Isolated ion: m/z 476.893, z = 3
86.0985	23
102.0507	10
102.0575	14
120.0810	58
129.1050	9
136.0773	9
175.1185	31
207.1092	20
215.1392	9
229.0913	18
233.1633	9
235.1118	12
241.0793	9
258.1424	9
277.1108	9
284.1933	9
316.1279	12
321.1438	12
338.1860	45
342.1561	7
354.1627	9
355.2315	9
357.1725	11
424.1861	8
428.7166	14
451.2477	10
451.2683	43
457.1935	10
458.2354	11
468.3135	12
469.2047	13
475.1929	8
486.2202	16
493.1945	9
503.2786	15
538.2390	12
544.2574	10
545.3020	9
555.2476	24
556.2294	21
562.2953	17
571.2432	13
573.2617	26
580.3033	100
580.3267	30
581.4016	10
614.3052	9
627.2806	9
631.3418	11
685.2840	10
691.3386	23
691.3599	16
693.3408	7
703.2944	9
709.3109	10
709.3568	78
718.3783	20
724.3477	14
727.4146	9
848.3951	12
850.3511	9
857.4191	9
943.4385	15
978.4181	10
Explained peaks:
y1 +R 175.1185
y2 +Y 338.1860
y3 +L 451.2683
y4 +E 580.3033
y5 +E 709.3568
y6++ +F 428.7166
y7 +S 943.4385
b2 +NN 229.0913
b3 +S 316.1279
b6 +GLS 573.2617
b9 +FEE 978.4181
y4-H2O 562.2953
y5-H2O 691.3386
b5-NH3 469.2047
b6-H2O 555.2476
b6-NH3 556.2294
b7-NH3 703.2944
internal SFEE 493.1945
imm. L/I 86.0985
imm. F 120.0810
imm. Y 136.0773
Matches:
- NNSGLSFEELYR: 0.99
Organism: Homo sapiens | Observed mass: 1427.657 Da | Residues whose order the peaks leave open: G4-L5

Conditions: Origin (species): Homo sapiens. Sample conditions: material: induced pluripotent stem cells; strain: 32R1-P32. Proteins were proteolysed with trypsin. MS/MS acquired on TripleTOF 5600.